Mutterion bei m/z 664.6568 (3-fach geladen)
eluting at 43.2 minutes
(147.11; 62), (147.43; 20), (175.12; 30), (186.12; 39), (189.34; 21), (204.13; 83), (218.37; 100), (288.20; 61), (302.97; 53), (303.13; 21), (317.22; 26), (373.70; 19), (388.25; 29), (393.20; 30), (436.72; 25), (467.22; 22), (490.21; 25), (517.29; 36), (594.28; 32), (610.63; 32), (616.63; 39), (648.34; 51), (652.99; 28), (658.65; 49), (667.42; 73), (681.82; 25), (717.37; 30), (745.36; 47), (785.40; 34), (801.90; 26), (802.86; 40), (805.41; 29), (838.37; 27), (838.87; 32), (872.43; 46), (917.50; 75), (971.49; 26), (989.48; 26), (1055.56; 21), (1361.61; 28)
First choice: GSTGSLKSSPSMSHMEALGK [firm, 99%]
Modifications: none
Calculated mass: 1990.9452 Da
Mass error: +1.7 ppm
Explained intensity: 56%
Cleavages seen: 15 of 19
Species: Homo sapiens
Measured neutral mass: 1990.949 Da
Stretches of unproven order: G1-S2, T3-G4, P10-S11
Peak assignments:
m/z 147.11: y1
m/z 204.13: y2
m/z 317.22: y3
m/z 388.25: y4
m/z 517.29: y5
m/z 648.34: y6
m/z 785.40: y7
m/z 393.20: y7^2
m/z 872.43: y8
m/z 436.72: y8^2
m/z 594.28: y11^2
m/z 1361.61: y13
m/z 745.36: y14^2
m/z 801.90: y15^2
m/z 616.63: y18^3
m/z 303.13: b4
m/z 805.41: b9
m/z 989.48: b11
m/z 802.86: b16^2
m/z 838.37: b17^2
m/z 186.12: y2-18
m/z 658.65: precursor-18^3
m/z 838.87: b17^2 isotope

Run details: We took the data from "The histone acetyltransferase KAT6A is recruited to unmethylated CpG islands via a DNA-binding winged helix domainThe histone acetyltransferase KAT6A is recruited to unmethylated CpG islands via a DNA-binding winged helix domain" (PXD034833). The biological material was derived from Homo sapiens. The sample: strain: HEK293; material: cells; extract: FLAG immunoprecipitation. Proteolysis: trypsin. The measurements used Q Exactive HF as the mass spectrometer and HCD for fragmentation.